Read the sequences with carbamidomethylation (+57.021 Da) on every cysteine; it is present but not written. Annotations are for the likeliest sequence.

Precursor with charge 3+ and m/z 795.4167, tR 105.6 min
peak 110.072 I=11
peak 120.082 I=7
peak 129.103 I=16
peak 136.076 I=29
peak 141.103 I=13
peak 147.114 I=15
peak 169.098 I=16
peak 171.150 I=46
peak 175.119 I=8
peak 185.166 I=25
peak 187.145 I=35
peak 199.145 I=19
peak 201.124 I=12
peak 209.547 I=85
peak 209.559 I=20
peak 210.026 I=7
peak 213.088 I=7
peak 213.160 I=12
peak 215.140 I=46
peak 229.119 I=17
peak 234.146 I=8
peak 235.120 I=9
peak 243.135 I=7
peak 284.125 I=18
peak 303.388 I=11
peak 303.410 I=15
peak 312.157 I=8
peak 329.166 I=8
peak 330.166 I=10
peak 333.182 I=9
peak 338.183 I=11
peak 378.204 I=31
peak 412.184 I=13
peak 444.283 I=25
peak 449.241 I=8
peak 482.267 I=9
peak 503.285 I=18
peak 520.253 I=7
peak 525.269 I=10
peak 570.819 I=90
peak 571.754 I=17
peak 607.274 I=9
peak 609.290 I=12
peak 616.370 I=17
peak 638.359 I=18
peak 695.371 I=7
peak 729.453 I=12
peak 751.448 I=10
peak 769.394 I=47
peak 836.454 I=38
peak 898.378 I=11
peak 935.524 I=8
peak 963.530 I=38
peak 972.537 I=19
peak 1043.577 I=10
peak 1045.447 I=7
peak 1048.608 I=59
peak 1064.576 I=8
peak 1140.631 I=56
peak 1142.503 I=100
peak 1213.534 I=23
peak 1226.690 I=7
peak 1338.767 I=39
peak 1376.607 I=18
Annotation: y1 +K (147.114); y2 +S (234.146); y4 +PI (444.283); y6 +GH (638.359); y7 +L (751.448); y9 +PD (963.530); y9++ (482.267); y10 +T (1064.576); b2 +LD (229.119); b3 +T (330.166); y1-H2O (129.103); b3-H2O (312.157); a2 (201.124); immonium H (110.072); immonium F (120.082)
Call: LDTLEPHVNGPFTPDLGHPISK (90%)
Chemical formula: C108H166N28O33
Calculated monoisotopic mass: 2383.2172 Da
Precursor mass error: +4.6 ppm
Matched intensity: 16%
Cleavages seen: 9 of 21
From protein: Aconitate hydratase, mitochondrial (mAcon1, Q9VIE8)
Organism: Drosophila melanogaster
Order not fixed by the main ion series: L1-D2, L4-F12, P14-D15, G17-H18, P19-I20

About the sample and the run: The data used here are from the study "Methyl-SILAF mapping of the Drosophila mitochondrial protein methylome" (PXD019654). The sample is from Drosophila melanogaster. Digestion protease: trypsin. MS2 fragmentation method: HCD.